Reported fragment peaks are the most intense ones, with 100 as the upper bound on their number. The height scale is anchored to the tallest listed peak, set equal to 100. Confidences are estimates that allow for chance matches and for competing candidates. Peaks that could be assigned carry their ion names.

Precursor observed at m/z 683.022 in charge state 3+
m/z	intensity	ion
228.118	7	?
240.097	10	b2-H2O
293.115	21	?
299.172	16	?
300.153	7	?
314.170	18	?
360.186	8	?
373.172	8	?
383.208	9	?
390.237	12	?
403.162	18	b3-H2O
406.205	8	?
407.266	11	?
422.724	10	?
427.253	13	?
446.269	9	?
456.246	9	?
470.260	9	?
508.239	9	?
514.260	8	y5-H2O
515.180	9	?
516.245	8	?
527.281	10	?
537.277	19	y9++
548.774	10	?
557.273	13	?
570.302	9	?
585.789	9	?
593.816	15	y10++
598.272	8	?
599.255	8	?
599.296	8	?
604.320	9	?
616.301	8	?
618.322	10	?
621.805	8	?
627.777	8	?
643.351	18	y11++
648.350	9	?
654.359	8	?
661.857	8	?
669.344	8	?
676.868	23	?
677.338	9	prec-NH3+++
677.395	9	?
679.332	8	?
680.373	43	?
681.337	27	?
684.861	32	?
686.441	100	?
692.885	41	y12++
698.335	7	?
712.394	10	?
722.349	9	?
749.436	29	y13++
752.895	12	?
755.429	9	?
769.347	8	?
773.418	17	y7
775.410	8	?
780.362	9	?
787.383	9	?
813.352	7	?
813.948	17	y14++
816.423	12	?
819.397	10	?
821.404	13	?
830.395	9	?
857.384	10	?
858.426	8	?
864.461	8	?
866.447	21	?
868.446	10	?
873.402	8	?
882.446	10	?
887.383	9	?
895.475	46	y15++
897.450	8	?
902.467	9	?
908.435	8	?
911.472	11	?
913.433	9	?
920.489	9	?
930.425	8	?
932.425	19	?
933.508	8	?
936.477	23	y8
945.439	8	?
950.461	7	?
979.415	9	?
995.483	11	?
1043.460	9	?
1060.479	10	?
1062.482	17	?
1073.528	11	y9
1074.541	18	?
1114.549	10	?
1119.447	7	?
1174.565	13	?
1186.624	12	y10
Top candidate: EQYEIVVLHYIQQGEAK, secure, 99%
Explained intensity: 22%
Bond coverage: 9 of 16
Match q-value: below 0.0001
Residues whose order the peaks leave open: E1-Q2, I11-K17

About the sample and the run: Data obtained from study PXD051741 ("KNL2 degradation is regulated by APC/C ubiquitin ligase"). Sample origin: Arabidopsis thaliana. Recorded for this sample: extract: IgG bead affinity purification, in-gel tryptic digest. Cleaved with trypsin. Instrument: maXis.